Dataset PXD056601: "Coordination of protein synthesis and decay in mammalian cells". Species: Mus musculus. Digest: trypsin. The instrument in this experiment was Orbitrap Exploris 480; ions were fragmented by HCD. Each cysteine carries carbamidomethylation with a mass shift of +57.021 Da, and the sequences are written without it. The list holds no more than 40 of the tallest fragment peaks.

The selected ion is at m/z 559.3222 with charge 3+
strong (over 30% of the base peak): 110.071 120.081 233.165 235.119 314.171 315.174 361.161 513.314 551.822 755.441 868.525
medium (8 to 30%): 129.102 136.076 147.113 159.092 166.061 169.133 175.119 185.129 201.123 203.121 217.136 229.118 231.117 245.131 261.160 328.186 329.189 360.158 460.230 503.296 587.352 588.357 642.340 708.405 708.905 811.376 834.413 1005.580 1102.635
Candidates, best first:
* LFLAEPHLLEPQLR	very high, 99%
Modifications: none
Formula: C79H126N20O20
Calculated mass: 1674.9457 Da
Precursor mass error: -0.6 ppm
Bond coverage: 7 of 13
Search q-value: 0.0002
From protein: Codanin-1 (Cdan1, Q8CC12)
Protein positions: 1210-1223
Observed mass: 1674.945 Da
Stretches of unproven order: L1-F2, L3-E5, L9-E10, P11-L13
Fragment matches: 110.07: H immonium, 120.08: F immonium, 175.12: y1, 185.13: int LA, 233.17: a2, 235.12: int PH, 261.16: b2, 314.17: int LAE, 503.30: y8²⁺, 513.31: y4, 551.82: y9²⁺, 708.41: y12²⁺, 708.91: y12²⁺ iso1, 755.44: y6, 868.53: y7, 1005.58: y8, 1102.64: y9